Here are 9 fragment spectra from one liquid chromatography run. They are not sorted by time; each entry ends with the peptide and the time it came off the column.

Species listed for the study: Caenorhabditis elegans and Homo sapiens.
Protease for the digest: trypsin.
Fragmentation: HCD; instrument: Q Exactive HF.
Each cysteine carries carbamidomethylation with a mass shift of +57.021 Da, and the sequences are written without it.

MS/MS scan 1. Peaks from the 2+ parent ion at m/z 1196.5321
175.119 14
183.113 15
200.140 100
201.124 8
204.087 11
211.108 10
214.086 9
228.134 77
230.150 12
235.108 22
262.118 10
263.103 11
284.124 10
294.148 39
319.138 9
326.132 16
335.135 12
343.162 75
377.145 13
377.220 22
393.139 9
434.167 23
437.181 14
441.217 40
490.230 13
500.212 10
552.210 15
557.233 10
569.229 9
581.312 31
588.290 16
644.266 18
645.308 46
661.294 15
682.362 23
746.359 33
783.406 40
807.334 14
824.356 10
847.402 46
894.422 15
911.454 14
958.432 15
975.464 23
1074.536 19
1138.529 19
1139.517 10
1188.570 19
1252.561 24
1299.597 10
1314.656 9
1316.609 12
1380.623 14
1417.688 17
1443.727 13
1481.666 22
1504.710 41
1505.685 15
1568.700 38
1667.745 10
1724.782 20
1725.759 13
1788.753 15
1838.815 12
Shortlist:
* NIDFNGYSTQNYQTTGFFM(+15.99)K (confidence 99%)
Ion assignments: 294.15 is y2 +M(+15.99)K; 441.22 is y3 +F; 588.29 is y4 +F; 645.31 is y5 +G; 746.36 is y6 +T; 847.40 is y7 +T; 975.46 is y8 +Q; 1138.53 is y9 +Y; 1252.56 is y10 +N; 1380.62 is y11 +Q; 1481.67 is y12 +T; 1568.70 is y13 +S; 1139.52 is y19^2; 228.13 is b2 +NI; 343.16 is b3 +D; 490.23 is b4 +F; 661.29 is b6 +NG; 824.36 is b7 +Y; 230.15 is y2-CH4SO; 377.22 is y3-CH4SO; 581.31 is y5-CH4SO; 783.41 is y7-CH4SO; 958.43 is y8-NH3; 1188.57 is y10-CH4SO; 1504.71 is y13-CH4SO; 1724.78 is y15-CH4SO; 211.11 is b2-NH3; 326.13 is b3-NH3; 644.27 is b6-NH3; 807.33 is b7-NH3; 200.14 is a2; 235.11 is int(DF-CO); 262.12 is int(FN); 263.10 is int(DF); 319.14 is int(FNG); 335.14 is int(NGY); 377.15 is int(DFN); 434.17 is int(DFNG)
Eluted at 132.5 min

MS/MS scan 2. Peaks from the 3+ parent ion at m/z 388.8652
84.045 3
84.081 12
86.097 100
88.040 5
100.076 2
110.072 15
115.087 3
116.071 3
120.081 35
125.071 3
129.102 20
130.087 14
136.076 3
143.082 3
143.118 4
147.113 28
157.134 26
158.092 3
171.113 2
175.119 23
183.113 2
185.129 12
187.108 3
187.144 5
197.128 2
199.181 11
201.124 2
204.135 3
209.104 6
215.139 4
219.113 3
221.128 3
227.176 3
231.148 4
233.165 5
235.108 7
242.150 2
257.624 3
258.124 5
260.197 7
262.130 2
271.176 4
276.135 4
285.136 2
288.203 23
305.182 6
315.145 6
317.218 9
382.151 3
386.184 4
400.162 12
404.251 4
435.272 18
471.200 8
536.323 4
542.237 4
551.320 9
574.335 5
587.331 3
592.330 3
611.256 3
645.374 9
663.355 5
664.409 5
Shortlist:
* DFHAASTFIR (confidence 99%)
Ion assignments: 175.12 is y1 +R; 288.20 is y2 +I; 435.27 is y3 +F; 536.32 is y4 +T; 400.16 is b3 +DFH; 471.20 is b4 +A; 542.24 is b5 +A; 158.09 is y1-NH3; 271.18 is y2-NH3; 382.15 is b3-H2O; 611.26 is b6-H2O; 88.04 is a1; 235.11 is a2; 115.09 is int(AA-CO); 143.08 is int(AA); 209.10 is int(HA); 285.14 is int(FH); 86.10 is imm. L/I; 110.07 is imm. H; 120.08 is imm. F
Eluted at 80.9 min

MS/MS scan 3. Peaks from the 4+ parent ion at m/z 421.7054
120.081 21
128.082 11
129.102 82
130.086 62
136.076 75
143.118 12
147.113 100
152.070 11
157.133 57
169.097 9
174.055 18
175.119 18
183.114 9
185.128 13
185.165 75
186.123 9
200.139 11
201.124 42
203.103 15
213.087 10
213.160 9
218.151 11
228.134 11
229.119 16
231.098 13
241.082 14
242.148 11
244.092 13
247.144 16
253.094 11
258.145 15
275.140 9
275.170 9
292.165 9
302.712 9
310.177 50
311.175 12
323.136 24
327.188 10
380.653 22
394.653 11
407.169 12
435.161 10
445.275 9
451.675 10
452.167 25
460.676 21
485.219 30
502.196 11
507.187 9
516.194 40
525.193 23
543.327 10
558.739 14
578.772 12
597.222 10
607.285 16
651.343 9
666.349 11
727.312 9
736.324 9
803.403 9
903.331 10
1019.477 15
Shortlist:
* LVEEGHSEHDQIYK (confidence 99%)
Ion assignments: 147.11 is y1 +K; 310.18 is y2 +Y; 666.35 is y5 +DQI; 803.40 is y6 +H; 1019.48 is y8 +SE; 578.77 is y9^2 +H; 607.29 is y10^2 +G; 736.32 is y12^2 +EE; 213.16 is b2 +LV; 129.10 is y1-H2O; 130.09 is y1-NH3; 292.17 is y2-H2O; 727.31 is y12-H2O^2; 185.17 is a2; 136.08 is imm. Y
Eluted at 31.9 min

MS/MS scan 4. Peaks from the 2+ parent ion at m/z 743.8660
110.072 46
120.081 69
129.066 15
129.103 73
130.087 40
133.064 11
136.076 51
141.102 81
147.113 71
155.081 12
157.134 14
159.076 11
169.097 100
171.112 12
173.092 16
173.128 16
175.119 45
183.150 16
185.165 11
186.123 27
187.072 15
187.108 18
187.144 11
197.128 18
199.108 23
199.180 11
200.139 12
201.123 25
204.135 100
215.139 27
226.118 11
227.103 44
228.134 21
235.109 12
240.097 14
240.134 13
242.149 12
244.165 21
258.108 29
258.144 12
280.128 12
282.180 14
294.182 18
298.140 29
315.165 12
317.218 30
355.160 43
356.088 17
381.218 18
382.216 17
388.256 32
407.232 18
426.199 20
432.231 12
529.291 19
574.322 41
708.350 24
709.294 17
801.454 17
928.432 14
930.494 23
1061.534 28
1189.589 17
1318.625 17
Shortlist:
* APEQMENIGEAIGK (confidence 99%)
Ion assignments: 147.11 is y1 +K; 204.14 is y2 +G; 317.22 is y3 +I; 388.26 is y4 +A; 574.32 is y6 +GE; 801.45 is y8 +NI; 930.49 is y9 +E; 1061.53 is y10 +M; 1189.59 is y11 +Q; 1318.63 is y12 +E; 708.35 is y13^2 +P; 169.10 is b2 +AP; 298.14 is b3 +E; 426.20 is b4 +Q; 129.10 is y1-H2O; 130.09 is y1-NH3; 186.12 is y2-H2O; 187.11 is y2-NH3; 280.13 is b3-H2O; 141.10 is a2; 159.08 is int(GE-CO); 171.11 is int(IG); 187.07 is int(GE); 199.11 is int(PE-CO); 200.14 is int(NI-CO); 227.10 is int(PE); 228.13 is int(NI); 240.10 is int(EQ-H2O); 242.15 is int(AIG); 258.11 is int(EQ); 355.16 is int(PEQ)
Eluted at 89.3 min

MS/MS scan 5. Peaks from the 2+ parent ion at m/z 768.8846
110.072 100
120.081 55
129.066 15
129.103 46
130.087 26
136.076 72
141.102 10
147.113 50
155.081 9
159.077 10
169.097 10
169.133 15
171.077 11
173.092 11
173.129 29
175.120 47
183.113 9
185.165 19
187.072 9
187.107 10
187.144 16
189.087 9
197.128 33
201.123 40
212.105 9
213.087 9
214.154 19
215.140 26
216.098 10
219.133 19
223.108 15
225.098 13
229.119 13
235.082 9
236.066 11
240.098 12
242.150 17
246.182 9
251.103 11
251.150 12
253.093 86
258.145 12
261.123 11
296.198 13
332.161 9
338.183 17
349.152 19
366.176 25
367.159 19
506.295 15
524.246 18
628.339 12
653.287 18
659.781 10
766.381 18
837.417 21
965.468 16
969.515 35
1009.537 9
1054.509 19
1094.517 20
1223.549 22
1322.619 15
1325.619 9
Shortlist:
* LTVEEQALEGEYR (confidence 99%)
Ion assignments: 175.12 is y1 +R; 338.18 is y2 +Y; 524.25 is y4 +GE; 653.29 is y5 +E; 766.38 is y6 +L; 837.42 is y7 +A; 965.47 is y8 +Q; 1094.52 is y9 +E; 1223.55 is y10 +E; 1322.62 is y11 +V; 215.14 is b2 +LT; 197.13 is b2-H2O; 296.20 is b3-H2O; 187.14 is a2; 136.08 is imm. Y
Eluted at 92.6 min

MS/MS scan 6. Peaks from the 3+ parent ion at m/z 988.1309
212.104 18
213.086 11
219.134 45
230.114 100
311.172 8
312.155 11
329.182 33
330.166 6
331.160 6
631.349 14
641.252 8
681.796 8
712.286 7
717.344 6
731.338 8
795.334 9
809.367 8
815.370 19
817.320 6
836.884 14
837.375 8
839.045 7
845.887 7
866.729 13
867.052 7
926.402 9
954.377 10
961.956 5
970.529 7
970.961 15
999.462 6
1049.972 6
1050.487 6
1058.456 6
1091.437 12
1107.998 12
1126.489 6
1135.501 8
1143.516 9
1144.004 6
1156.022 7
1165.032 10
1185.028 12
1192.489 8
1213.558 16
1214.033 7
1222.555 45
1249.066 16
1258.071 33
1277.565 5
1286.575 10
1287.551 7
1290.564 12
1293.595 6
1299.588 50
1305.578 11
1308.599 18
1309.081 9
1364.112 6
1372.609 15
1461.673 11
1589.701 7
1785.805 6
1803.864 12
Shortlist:
* TQVEDEDHHTIGVQTIHGTTEDATQTV (confidence 99%)
Ion assignments: 219.13 is y2 +TV; 230.11 is b2 +TQ; 329.18 is b3 +V; 817.32 is b7; 954.38 is b8 +H; 1091.44 is b9 +H; 1192.49 is b10 +T; 1305.58 is b11 +I; 681.80 is b12^2 +G; 1461.67 is b13 +V; 731.34 is b13^2; 1589.70 is b14 +Q; 845.89 is b15^2 +T; 1803.86 is b16 +I; 970.96 is b17^2 +H; 999.46 is b18^2 +G; 1049.97 is b19^2 +T; 1165.03 is b21^2 +TE; 1222.56 is b22^2 +D; 1258.07 is b23^2 +A; 1308.60 is b24^2 +T; 1372.61 is b25^2 +Q; 330.17 is y3-NH3; 1309.08 is y24-NH3^2; 212.10 is b2-H2O; 213.09 is b2-NH3; 311.17 is b3-H2O; 312.16 is b3-NH3; 1287.55 is b11-H2O; 836.88 is b15-H2O^2; 837.38 is b15-NH3^2; 1785.81 is b16-H2O; 961.96 is b17-H2O^2; 1156.02 is b21-H2O^2; 1213.56 is b22-H2O^2; 1214.03 is b22-NH3^2; 1249.07 is b23-H2O^2; 1299.59 is b24-H2O^2; 1364.11 is b25-NH3^2; 331.16 is int(TQT)
Eluted at 80.1 min

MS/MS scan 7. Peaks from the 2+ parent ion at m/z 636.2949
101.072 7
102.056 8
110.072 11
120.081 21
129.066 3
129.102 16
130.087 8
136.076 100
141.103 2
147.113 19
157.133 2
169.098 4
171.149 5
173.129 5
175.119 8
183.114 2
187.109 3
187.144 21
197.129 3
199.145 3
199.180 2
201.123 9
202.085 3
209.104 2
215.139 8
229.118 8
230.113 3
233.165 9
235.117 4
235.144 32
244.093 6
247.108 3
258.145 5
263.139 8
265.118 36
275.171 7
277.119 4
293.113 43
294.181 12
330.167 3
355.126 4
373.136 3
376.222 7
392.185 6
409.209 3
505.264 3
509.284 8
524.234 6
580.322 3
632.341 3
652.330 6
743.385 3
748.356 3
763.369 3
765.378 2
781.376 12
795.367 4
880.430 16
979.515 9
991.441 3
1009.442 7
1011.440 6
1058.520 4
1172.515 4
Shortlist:
* VYEDQLDDFK (confidence 99%)
Ion assignments: 147.11 is y1 +K; 294.18 is y2 +F; 409.21 is y3 +D; 524.23 is y4 +D; 765.38 is y6 +QL; 1009.44 is y8 +ED; 1172.52 is y9 +Y; 263.14 is b2 +VY; 392.19 is b3 +E; 748.36 is b6 +DQL; 129.10 is y1-H2O; 130.09 is y1-NH3; 991.44 is y8-H2O; 235.14 is a2; 355.13 is int(EDQ-H2O); 373.14 is int(EDQ); 101.07 is imm. Q; 102.06 is imm. E; 120.08 is imm. F; 136.08 is imm. Y
Probably co-isolated: YEVVEFETQK, 2+, precursor 636.31. Ions: 275.17 is y2; 293.11 is b2; 376.22 is y3; 505.26 is y4; 652.33 is y5; 781.38 is y6; 979.52 is y8
Eluted at 82.1 min

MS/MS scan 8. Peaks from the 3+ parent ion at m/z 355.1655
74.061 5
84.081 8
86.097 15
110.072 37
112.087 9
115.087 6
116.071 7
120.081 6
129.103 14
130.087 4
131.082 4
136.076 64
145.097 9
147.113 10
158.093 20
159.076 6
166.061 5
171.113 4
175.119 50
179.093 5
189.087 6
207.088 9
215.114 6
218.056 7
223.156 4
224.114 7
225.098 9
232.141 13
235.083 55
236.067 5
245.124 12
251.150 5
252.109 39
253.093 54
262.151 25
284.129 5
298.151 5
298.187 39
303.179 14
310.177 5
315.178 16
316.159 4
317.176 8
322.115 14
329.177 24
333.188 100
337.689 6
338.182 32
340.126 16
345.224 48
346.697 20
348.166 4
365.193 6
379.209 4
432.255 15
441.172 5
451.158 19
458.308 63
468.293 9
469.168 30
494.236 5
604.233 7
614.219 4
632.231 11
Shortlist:
* DHSEYVASR (confidence 99%)
Ion assignments: 175.12 is y1 +R; 262.15 is y2 +S; 333.19 is y3 +A; 432.26 is y4 +V; 253.09 is b2 +DH; 340.13 is b3 +S; 469.17 is b4 +E; 632.23 is b5 +Y; 158.09 is y1-NH3; 245.12 is y2-NH3; 315.18 is y3-H2O; 316.16 is y3-NH3; 235.08 is b2-H2O; 322.12 is b3-H2O; 451.16 is b4-H2O; 614.22 is b5-H2O; 225.10 is a2; 441.17 is a4; 604.23 is a5; 131.08 is int(AS-CO); 159.08 is int(AS); 171.11 is int(VA); 110.07 is imm. H; 112.09 is imm. R-NH3; 136.08 is imm. Y
Eluted at 16.3 min

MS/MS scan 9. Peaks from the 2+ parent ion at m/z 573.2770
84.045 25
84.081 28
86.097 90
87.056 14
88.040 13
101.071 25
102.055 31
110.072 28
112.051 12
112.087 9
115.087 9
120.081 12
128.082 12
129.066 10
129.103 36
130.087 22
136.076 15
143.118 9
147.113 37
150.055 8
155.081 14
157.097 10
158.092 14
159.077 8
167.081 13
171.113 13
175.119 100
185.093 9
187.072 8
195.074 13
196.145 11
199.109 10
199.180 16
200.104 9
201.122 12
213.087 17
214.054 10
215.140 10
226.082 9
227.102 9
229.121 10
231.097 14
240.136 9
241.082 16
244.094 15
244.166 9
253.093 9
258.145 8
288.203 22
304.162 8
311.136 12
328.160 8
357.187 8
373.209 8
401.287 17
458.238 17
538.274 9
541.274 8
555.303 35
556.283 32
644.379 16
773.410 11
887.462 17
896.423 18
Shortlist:
* EENENELIR (confidence 99%)
Ion assignments: 175.12 is y1 +R; 288.20 is y2 +I; 401.29 is y3 +L; 644.38 is y5 +NE; 773.41 is y6 +E; 887.46 is y7 +N; 158.09 is y1-NH3; 241.08 is b2-H2O; 102.06 is a1; 231.10 is a2; 84.05 is imm. E-H2O; 86.10 is imm. L/I; 87.06 is imm. N; 112.09 is imm. R-NH3
Eluted at 44.5 min